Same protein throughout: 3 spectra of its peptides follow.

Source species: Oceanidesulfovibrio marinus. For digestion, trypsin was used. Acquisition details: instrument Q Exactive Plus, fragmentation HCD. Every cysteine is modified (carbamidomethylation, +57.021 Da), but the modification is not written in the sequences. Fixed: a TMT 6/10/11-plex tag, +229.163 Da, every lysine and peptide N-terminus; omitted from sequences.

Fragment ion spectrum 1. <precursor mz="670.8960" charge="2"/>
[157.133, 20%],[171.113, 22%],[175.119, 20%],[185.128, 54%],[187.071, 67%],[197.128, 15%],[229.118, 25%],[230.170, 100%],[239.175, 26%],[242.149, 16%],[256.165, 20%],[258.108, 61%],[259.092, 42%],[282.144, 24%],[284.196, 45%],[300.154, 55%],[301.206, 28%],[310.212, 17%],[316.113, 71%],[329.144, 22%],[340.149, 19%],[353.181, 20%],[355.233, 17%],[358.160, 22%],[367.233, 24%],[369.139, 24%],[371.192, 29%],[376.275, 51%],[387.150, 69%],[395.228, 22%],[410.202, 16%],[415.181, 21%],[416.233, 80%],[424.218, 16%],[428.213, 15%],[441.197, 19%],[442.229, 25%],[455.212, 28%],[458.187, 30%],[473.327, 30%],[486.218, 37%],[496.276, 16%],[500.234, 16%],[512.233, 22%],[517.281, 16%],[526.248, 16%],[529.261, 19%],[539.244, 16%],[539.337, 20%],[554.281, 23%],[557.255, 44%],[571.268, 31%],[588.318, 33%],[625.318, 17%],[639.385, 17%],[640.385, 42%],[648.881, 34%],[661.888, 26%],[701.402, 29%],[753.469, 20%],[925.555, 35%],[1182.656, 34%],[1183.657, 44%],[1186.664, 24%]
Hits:
1) ADTAITYK, probability 99%
Assigned peaks: tag ion at 230.17, b2 at 416.23, y1 at 376.28, y3 at 640.39, y6 at 925.56, b4 at 588.32, b5 at 701.40, b1 at 301.21, prec-H2O++ at 661.89, y2 at 539.34, y4 at 753.47, b3 at 517.28

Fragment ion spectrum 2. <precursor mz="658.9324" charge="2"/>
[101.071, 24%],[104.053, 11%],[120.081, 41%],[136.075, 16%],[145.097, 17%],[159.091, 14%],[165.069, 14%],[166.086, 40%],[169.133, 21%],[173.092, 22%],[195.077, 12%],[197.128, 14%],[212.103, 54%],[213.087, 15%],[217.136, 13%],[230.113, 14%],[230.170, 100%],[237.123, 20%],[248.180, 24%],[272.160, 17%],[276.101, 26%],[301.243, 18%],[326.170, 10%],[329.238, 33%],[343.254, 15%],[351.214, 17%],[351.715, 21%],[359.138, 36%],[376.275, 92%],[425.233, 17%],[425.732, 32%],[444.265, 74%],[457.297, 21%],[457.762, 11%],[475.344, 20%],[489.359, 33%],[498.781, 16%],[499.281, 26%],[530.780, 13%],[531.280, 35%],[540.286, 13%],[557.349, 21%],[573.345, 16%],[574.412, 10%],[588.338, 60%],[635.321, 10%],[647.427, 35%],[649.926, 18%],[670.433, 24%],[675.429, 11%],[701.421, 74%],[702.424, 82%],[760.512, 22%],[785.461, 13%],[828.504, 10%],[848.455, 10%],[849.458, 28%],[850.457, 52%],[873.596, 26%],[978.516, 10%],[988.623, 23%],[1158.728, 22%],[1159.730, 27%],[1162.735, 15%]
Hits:
1) VDILGTLK, probability 99%
Assigned peaks: tag ion at 230.17, y1 at 376.28, b2 at 444.27, y4 at 647.43, b1 at 329.24, y2 at 489.36, y6 at 873.60, b4 at 670.43, y7 at 988.62, y5 at 760.51, b3 at 557.35, a1 at 301.24, prec-H2O++ at 649.93, internal-LGT at 272.16, b6 at 828.50

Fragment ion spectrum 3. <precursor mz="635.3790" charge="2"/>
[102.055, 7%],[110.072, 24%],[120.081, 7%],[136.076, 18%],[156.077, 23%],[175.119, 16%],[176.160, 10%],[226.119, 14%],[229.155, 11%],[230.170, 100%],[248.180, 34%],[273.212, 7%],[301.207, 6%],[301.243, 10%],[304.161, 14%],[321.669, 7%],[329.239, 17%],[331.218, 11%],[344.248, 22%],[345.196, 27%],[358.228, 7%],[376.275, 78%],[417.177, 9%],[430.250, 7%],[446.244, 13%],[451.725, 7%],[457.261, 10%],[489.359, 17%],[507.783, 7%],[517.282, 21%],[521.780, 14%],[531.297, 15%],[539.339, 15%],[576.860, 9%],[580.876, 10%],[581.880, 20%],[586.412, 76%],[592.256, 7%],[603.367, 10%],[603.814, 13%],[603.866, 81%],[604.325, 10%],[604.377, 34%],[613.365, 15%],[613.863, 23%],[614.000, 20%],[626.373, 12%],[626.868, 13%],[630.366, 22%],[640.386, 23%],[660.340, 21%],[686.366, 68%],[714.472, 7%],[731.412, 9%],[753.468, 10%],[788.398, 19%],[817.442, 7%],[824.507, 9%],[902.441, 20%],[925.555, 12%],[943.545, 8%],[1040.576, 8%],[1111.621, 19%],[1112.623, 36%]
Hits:
1) DTAITYK, probability 99%
Assigned peaks: tag ion at 230.17, y1 at 376.28, b1 at 345.20, y3 at 640.39, b4 at 630.37, b3 at 517.28, imm Y at 136.08, y2 at 539.34, b2 at 446.24, prec-NH3++ at 626.87, prec-H2O++ at 626.37, y6 at 925.56, y4 at 753.47, y5 at 824.51, b5 at 731.41

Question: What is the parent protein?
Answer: Glutamine synthetase (DQK91_03950, A0A6P1ZJN8).

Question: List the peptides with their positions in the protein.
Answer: VDILGTLK (32-39), ADTAITYK (209-216), DTAITYK (210-216).

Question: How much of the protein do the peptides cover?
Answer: The sequence coverage is 16 of 448 residues, equal to 4%.